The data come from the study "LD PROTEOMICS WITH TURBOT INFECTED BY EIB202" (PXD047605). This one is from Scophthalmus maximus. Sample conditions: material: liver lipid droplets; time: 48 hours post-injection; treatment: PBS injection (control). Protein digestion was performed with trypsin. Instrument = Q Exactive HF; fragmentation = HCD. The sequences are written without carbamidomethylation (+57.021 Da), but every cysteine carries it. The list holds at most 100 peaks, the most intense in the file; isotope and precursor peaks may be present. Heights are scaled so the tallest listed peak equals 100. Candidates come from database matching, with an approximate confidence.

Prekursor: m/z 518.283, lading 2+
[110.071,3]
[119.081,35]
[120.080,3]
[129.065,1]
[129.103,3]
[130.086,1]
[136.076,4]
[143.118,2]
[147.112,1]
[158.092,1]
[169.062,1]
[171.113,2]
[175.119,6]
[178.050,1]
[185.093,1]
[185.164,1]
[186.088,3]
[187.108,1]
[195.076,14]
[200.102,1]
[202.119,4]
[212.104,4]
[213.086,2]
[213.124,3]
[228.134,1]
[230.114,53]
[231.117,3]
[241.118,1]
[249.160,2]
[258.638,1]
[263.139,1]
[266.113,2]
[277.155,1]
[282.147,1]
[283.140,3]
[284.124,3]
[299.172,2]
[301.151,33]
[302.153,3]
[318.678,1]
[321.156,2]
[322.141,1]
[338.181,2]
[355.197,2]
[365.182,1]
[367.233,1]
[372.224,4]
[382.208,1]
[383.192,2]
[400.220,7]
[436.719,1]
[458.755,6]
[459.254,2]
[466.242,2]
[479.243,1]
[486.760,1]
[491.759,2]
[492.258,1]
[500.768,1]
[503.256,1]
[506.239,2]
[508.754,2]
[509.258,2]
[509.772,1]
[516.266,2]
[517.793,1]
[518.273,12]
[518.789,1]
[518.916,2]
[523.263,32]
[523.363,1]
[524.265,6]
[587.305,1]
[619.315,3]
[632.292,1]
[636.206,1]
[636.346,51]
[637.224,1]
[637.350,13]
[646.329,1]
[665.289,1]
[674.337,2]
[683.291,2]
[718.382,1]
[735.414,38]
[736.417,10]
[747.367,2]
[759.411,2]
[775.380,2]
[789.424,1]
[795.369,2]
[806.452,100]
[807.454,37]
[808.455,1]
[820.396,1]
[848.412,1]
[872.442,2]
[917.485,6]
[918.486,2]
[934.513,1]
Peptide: TQAVIGQYR
Confidence in the match: firm, 99%
Also possible: -
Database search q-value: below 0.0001
Residues whose order the peaks leave open: none
Fragment annotation: imm. Y 136.076, int(AV-CO) 143.118, y1-NH3 158.092, int(AV) 171.113, y1 175.119, int(GQ) 186.088, int(QA) 200.102, a2 202.119, b2-H2O 212.104, b2-NH3 213.086, b2 230.114, b2 M+1 231.117, b3-H2O 283.140, b3-NH3 284.124, int(QAV) 299.172, b3 301.151, b3 M+1 302.153, y5++ 318.678, y2-NH3 321.156, y2 338.181, a4 372.224, b4-H2O 382.208, b4-NH3 383.192, b4 400.220, y3 466.242, y4-NH3 506.239, p-NH3++ 509.772, y4 523.263, y4 M+1 524.265, y5-NH3 619.315, y5 636.346, y5 M+1 637.350, y6-NH3 718.382, y6 735.414, y6 M+1 736.417, y7-NH3 789.424, y7 806.452, y7 M+1 807.454, y7 M+2 808.455, y8-NH3 917.485, y8-NH3 M+1 918.486, y8 934.513